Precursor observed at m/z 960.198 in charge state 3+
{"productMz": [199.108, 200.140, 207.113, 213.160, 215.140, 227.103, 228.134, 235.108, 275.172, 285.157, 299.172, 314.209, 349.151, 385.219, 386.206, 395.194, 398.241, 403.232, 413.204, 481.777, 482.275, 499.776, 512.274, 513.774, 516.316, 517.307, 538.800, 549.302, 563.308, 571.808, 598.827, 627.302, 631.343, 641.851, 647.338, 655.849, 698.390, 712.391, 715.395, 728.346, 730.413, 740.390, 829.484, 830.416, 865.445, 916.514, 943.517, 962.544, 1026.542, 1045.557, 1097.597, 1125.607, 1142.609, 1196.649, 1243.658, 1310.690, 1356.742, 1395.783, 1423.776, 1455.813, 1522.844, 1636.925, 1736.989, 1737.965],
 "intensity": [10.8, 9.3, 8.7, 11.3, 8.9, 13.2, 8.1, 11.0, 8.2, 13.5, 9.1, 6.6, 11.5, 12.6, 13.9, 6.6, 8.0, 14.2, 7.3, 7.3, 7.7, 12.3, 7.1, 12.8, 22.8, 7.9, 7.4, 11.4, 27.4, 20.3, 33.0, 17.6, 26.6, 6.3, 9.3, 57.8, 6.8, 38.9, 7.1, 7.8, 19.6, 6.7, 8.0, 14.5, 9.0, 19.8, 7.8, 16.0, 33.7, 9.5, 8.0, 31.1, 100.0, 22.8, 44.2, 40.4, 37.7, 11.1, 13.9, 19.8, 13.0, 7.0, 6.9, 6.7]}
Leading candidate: YANPLRDPVVANIVITPESVVDIQQK (high)
Formula: C129H212N34O40
Calculated mass: 2877.5600 Da
Explained intensity: 87%
Bonds covered: 20 of 25
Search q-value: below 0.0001
Protein match: Laminin subunit alpha (A0A8R2LYW9)
Precursor neutral mass: 2877.572 Da
Order not fixed by the main ion series: Y1-A2, P4-R6, P8-V9, Q25-K26
Ion assignments: 199.108 is TP internal; 200.140 is NI-CO internal; 207.113 is a2; 213.160 is IV internal; 215.140 is IT internal; 227.103 is PE internal; 228.134 is NI internal; 235.108 is b2; 275.172 is y2; 285.157 is VAN internal; 299.172 is ANI internal; 314.209 is VIT internal; 349.151 is b3; 385.219 is y3-H2O; 386.206 is y3-NH3; 398.241 is VANI internal; 403.232 is y3; 413.204 is PESV internal; 482.275 is PLRD internal; 512.274 is PESVV internal; 513.774 is b9^2+; 516.316 is y4; 563.308 is b10^2+; 571.808 is y10^2+; 598.827 is b11^2+; 627.302 is PESVVD internal; 631.343 is y5; 647.338 is b12-NH3^2+; 655.849 is b12^2+; 712.391 is b13^2+; 715.395 is b6; 730.413 is y6; 829.484 is y7; 830.416 is b7; 916.514 is y8; 1026.542 is b9; 1045.557 is y9; 1125.607 is b10; 1142.609 is y10; 1196.649 is b11; 1243.658 is y11; 1310.690 is b12; 1356.742 is y12; 1395.783 is a13; 1423.776 is b13; 1455.813 is y13; 1522.844 is b14; 1736.989 is b16

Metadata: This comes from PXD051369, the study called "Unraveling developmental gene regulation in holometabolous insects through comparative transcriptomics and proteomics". The biological material was derived from Bombyx mori. Experimental condition: material: whole animal; time: pupa, day 3 post-pupation; stage: pupa. Proteins were proteolysed with trypsin. These are HCD spectra acquired on Orbitrap Exploris 480.